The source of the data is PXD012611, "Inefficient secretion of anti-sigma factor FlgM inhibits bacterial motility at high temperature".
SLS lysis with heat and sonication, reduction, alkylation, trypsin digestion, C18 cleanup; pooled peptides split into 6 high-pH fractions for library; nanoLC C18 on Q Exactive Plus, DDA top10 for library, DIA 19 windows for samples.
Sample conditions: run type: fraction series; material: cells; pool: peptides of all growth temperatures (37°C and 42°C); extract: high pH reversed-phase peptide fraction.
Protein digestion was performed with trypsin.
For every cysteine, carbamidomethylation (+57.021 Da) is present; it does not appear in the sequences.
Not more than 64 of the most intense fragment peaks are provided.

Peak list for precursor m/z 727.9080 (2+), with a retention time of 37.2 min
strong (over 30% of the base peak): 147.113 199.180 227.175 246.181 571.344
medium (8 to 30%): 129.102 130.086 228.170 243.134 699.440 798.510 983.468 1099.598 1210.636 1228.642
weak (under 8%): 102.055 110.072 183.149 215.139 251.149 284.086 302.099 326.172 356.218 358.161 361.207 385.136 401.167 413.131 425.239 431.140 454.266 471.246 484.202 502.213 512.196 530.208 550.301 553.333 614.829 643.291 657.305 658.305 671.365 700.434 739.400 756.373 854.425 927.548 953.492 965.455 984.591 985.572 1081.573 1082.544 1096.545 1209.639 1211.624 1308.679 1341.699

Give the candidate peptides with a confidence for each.
ILEN[Deamidated]GEVKPLDVK (prob. 0.98)

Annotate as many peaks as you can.
102.055  immonium E
129.102  y_1-18
130.086  y_1-17
147.113  y_1
199.180  a_2
215.139  int. LE-28
227.175  b_2
228.170  y_2-18
243.134  int. LE
246.181  y_2
284.086  int. EN[Deamidated]G-18
302.099  int. EN[Deamidated]G
326.172  int. PLD
356.218  b_3
358.161  int. LEN[Deamidated]
361.207  y_3
401.167  int. N[Deamidated]GEV
425.239  int. PLDV
431.140  int. EN[Deamidated]GE
454.266  int. EVKP
471.246  b_4
550.301  y_10^2
553.333  y_5-18
571.344  y_5
614.829  y_11^2
657.305  b_6
671.365  y_12^2
699.440  y_6
756.373  b_7
798.510  y_7
927.548  y_8
1081.573  y_10-18
1099.598  y_10
1209.639  b_11
1210.636  y_11-18
1211.624  y_11-17
1228.642  y_11

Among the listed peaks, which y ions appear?
y1, y2, y3, y5, y6, y7, y8, y10, y11 and y12.